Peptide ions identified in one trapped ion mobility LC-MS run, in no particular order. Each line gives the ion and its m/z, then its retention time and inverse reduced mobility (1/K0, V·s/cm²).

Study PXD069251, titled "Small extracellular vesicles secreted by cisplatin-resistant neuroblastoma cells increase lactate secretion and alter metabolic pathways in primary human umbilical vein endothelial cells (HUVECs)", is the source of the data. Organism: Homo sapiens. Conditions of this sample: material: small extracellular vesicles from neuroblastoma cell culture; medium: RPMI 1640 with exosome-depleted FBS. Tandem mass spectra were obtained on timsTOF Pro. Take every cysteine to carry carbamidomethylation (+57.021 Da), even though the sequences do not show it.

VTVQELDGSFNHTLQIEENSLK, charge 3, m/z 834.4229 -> 1/K0 0.963, RT 44.8 min
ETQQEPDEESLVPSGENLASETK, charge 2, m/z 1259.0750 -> 1/K0 1.263, RT 31.5 min
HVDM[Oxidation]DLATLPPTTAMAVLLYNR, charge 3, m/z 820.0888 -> 1/K0 1.068, RT 51.3 min
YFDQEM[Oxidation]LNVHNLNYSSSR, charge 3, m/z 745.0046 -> 1/K0 0.898, RT 29.8 min
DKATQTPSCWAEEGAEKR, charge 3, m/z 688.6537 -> 1/K0 0.924, RT 15.9 min
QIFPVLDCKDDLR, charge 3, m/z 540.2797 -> 1/K0 0.842, RT 34.8 min
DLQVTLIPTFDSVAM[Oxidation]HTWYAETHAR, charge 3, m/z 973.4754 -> 1/K0 1.144, RT 52.4 min
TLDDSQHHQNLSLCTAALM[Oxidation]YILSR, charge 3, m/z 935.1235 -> 1/K0 1.029, RT 47.4 min
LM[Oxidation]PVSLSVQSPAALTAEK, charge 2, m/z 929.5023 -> 1/K0 1.141, RT 37.4 min
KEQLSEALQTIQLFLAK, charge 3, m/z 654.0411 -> 1/K0 0.909, RT 54.5 min
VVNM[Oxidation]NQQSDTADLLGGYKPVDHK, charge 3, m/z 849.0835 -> 1/K0 0.999, RT 24.2 min
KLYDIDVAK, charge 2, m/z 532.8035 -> 1/K0 0.866, RT 20.6 min
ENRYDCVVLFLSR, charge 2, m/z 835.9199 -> 1/K0 1.075, RT 39.6 min
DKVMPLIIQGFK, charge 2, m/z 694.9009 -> 1/K0 0.985, RT 39.8 min
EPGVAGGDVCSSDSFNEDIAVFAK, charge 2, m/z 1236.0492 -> 1/K0 1.274, RT 42.9 min
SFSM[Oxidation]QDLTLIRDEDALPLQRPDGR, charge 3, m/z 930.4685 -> 1/K0 1.047, RT 38.6 min
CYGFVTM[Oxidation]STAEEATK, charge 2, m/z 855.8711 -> 1/K0 1.059, RT 24.6 min
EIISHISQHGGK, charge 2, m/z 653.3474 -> 1/K0 0.929, RT 10.2 min
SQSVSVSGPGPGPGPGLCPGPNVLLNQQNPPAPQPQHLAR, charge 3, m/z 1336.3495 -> 1/K0 1.113, RT 36.8 min
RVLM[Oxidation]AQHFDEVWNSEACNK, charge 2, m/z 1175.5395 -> 1/K0 1.223, RT 25.2 min
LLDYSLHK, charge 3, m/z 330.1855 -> 1/K0 0.693, RT 20.1 min
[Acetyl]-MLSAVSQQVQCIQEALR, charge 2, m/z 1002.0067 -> 1/K0 1.154, RT 52.6 min
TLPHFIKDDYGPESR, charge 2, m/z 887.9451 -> 1/K0 1.109, RT 24.0 min
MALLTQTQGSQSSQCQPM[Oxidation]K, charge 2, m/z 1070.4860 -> 1/K0 1.170, RT 21.7 min
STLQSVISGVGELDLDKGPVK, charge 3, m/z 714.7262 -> 1/K0 0.965, RT 44.0 min
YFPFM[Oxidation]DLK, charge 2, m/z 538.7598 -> 1/K0 0.893, RT 38.2 min
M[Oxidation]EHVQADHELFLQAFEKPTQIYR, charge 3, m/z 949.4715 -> 1/K0 1.114, RT 36.0 min
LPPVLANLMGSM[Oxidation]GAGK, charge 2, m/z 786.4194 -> 1/K0 1.037, RT 46.0 min
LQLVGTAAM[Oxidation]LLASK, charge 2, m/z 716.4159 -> 1/K0 1.046, RT 44.0 min
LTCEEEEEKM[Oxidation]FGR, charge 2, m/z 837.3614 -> 1/K0 1.051, RT 16.2 min
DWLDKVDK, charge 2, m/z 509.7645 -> 1/K0 0.847, RT 24.2 min
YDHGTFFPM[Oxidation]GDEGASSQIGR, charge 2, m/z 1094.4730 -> 1/K0 1.175, RT 27.5 min
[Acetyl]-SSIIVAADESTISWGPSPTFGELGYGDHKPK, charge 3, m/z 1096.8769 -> 1/K0 1.120, RT 46.7 min